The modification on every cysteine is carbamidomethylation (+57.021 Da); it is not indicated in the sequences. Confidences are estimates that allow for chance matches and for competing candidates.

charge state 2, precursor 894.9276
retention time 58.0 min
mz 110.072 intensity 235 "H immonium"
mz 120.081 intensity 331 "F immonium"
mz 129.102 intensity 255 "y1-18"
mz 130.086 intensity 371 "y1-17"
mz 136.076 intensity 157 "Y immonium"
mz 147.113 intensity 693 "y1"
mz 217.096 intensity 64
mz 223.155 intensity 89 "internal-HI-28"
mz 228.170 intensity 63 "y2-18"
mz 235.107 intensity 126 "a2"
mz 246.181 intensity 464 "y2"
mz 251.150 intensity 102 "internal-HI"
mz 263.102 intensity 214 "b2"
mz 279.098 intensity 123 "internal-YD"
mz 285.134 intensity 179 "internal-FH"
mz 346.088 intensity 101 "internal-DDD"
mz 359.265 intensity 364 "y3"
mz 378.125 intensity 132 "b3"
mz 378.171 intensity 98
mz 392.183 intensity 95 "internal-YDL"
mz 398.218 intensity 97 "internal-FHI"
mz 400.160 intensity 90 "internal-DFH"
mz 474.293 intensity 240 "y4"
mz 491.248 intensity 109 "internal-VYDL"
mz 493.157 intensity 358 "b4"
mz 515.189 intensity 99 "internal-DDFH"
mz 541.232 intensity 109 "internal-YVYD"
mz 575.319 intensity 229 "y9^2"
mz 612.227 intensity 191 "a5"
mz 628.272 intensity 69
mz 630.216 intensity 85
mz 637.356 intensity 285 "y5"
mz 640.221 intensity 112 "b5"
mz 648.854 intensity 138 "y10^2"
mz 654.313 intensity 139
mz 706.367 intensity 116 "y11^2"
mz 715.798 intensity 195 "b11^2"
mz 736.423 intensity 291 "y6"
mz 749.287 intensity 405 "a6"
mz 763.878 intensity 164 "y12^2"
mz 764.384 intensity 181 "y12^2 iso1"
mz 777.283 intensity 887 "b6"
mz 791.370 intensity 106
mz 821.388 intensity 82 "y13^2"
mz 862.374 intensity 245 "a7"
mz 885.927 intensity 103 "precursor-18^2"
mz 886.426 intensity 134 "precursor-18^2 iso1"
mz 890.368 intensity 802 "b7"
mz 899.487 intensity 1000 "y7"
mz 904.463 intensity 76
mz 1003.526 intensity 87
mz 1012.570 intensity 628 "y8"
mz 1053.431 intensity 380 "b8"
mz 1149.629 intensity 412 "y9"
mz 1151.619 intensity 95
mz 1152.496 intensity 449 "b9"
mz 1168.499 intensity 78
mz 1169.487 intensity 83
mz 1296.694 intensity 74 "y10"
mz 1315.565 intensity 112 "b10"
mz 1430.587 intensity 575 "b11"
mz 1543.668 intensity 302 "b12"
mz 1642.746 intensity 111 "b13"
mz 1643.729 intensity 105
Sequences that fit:
#1 FDDDFHIYVYDLVK: very strong, 99%
Modified residues: none
Chemical formula: C86H117N17O25
Monoisotopic mass: 1787.8407 Da
Mass error: -0.0 ppm
Bond coverage: 13 of 13
Observed mass: 1787.841 Da

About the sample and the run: Sample origin: Homo sapiens. Protease for the digest: trypsin. Fragmentation by HCD.